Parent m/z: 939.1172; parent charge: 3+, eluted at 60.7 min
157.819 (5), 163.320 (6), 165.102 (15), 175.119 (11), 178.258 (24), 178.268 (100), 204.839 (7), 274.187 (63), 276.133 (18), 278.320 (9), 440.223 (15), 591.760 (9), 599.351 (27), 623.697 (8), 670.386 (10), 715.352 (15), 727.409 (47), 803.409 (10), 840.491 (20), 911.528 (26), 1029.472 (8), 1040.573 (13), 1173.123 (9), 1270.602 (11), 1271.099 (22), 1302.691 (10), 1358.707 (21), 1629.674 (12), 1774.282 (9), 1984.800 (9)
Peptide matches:
#1 FQPARDGEAGGDAGQGGGFEALGAPLDVR, highly likely, 90%
Modified residues: none | Theoretical neutral mass: 2814.3321 Da | Precursor mass error: -0.8 ppm | Explained intensity: 58% | Cleavages seen: 12 of 28 | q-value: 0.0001 | Precursor neutral mass: 2814.330 Da
Annotation: 175.119 is y1, 274.187 is y2, 276.133 is b2, 440.223 is internal PARD, 599.351 is y5, 670.386 is y6, 715.352 is b6, 727.409 is y7, 840.491 is y8, 911.528 is y9, 1029.472 is b10, 1040.573 is y10, 1270.602 is y27^2, 1271.099 is y27^2 isotope, 1358.707 is y14

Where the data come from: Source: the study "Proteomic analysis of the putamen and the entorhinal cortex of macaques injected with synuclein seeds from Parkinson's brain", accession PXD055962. Sample conditions: organism: Papio (baboon). Peptides were produced with trypsin as the protease. Spectra were recorded on Orbitrap Fusion Lumos using HCD fragmentation.